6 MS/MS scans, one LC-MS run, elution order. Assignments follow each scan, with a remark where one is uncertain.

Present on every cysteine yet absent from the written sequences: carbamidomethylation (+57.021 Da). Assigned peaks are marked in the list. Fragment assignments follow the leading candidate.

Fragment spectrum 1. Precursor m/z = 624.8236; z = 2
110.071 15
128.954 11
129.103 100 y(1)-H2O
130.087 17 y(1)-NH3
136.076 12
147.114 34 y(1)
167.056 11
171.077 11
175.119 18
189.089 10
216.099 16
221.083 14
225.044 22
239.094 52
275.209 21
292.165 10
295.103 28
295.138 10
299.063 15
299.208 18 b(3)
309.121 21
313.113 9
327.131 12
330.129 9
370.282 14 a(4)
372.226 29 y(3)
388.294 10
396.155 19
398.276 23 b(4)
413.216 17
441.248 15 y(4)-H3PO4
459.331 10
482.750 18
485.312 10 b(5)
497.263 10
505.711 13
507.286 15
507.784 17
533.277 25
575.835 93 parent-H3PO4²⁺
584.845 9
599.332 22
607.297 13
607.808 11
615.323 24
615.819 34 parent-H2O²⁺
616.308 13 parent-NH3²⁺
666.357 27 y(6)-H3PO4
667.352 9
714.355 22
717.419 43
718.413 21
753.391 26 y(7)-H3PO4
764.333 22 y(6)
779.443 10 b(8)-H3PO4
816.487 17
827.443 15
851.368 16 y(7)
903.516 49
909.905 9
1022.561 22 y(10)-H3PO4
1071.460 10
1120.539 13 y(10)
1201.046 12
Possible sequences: {"KGLVSPQS(ph)PQK": "99%"}
Chemical formula: C51H90N15O19P | From protein: B-cell lymphoma 6 protein (BCL6, P41182) | Neutral mass: 1247.633 Da

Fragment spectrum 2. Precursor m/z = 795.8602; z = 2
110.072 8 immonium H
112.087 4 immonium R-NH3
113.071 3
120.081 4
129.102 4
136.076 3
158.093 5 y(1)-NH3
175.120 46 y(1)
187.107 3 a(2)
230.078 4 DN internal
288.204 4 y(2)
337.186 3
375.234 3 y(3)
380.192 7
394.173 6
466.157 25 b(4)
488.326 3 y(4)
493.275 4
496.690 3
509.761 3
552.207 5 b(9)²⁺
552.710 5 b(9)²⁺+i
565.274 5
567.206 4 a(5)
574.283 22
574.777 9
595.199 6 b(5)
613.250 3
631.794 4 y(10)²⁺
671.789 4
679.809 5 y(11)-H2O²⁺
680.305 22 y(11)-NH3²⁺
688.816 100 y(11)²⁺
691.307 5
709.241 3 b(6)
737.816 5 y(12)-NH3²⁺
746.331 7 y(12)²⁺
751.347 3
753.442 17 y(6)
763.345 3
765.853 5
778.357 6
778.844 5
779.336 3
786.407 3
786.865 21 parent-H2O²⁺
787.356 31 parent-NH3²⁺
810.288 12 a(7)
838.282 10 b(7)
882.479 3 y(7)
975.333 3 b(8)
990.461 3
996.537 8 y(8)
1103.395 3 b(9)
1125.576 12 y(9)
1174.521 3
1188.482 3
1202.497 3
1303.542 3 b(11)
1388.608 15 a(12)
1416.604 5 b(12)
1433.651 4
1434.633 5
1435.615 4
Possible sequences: {"VDNDENEHQLSLR and a sodium ion in place of a proton (+21.982 Da), position not fixed by the fragments": "90%"}
From protein: Nucleophosmin (NPM1, P06748) | Neutral mass: 1589.706 Da

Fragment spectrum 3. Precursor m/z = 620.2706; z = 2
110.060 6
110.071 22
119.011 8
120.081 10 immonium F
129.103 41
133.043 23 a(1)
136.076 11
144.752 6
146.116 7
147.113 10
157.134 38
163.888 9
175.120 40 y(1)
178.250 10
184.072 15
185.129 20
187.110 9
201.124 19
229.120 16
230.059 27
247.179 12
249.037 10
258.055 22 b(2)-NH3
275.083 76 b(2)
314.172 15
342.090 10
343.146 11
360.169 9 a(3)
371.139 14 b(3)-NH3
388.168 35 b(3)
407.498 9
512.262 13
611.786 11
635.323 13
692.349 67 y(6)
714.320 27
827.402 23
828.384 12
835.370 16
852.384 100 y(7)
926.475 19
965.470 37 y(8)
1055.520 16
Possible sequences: {"CNICGAQFNR": "99%"}
Chemical formula: C49H78N18O16S2 | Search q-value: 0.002 | From protein: B-cell lymphoma 6 protein (BCL6, P41182) | Neutral mass: 1238.527 Da

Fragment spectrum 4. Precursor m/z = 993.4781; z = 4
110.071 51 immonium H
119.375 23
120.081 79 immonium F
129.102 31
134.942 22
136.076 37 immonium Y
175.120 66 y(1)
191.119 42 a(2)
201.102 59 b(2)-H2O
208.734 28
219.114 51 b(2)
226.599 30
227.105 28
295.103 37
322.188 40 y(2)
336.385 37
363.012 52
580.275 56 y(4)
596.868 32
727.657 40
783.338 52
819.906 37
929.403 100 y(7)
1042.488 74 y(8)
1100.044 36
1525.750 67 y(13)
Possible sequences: {"AFAPSLYSGLSTPPASYSM(ox)YSHLPVSSLLFSDEEFR as its M+1 isotope": "55%"}
Neutral mass: 3969.883 Da (M+1 peak)

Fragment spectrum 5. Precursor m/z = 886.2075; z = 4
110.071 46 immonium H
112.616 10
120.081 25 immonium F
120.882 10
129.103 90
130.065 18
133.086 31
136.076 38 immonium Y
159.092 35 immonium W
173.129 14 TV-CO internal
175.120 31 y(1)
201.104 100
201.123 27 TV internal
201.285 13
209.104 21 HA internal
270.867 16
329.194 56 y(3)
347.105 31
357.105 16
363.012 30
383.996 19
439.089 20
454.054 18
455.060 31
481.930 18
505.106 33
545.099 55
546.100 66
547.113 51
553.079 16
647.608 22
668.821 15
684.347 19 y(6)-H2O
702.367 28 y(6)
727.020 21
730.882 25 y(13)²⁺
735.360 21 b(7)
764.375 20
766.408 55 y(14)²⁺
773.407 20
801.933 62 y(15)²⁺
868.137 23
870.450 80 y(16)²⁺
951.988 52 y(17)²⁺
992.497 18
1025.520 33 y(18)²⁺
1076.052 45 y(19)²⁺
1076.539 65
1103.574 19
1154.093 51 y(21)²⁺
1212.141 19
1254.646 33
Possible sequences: {"KYGATVDLWSIGVTFYHAATGSLPFRPFEGPR as its M+1 isotope": "90%"}
Chemical formula: C167H242N42O44 | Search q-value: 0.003 | From protein: Serine/threonine-protein kinase TBK1 (TBK1, Q9UHD2) | Neutral mass: 3540.801 Da (M+1 peak)

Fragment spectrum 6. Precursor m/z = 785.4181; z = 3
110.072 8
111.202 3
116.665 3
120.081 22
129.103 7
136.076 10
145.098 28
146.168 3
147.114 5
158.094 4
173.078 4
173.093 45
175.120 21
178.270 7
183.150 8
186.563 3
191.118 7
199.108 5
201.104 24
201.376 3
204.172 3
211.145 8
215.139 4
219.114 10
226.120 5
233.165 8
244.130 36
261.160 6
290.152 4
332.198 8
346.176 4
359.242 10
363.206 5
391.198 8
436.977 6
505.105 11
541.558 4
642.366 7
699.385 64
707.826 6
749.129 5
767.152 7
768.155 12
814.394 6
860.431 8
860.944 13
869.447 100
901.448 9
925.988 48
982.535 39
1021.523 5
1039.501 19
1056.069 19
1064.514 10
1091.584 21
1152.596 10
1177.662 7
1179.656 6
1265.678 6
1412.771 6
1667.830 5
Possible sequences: none found
Neutral mass: 2353.232 Da

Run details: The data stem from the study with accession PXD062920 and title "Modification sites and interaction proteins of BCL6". Sample origin: Homo sapiens. BCL6 immunoprecipitation, gel band excision, in-gel trypsin digestion; LC-MS/MS on Orbitrap Fusion Lumos. Sample conditions: material: BCL6 immunocomplex gel band; extract: BCL6 immunoprecipitation, in-gel trypsin digest; treatment: bait: BCL6. The peptides result from digestion with trypsin. The instrument was Orbitrap Fusion Lumos, and the fragmentation method was HCD.